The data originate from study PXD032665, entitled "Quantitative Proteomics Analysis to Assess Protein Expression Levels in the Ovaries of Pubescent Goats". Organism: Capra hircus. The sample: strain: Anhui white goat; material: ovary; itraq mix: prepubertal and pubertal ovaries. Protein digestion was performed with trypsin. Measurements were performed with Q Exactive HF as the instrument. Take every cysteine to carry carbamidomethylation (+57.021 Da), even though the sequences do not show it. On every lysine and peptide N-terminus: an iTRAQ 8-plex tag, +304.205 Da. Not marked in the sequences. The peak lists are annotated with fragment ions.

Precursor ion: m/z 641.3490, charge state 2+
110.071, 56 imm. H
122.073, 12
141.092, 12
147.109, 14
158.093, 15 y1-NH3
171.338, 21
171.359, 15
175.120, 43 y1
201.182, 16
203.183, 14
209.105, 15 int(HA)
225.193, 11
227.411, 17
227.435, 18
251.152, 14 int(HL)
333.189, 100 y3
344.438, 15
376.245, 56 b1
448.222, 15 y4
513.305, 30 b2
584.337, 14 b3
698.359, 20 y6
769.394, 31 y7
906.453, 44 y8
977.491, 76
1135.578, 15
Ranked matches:
- AHAHLDTGR (99%)
PTMs: only the fixed ones | Calculated monoisotopic mass: 1280.6892 Da | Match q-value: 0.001 | Observed mass: 1280.683 Da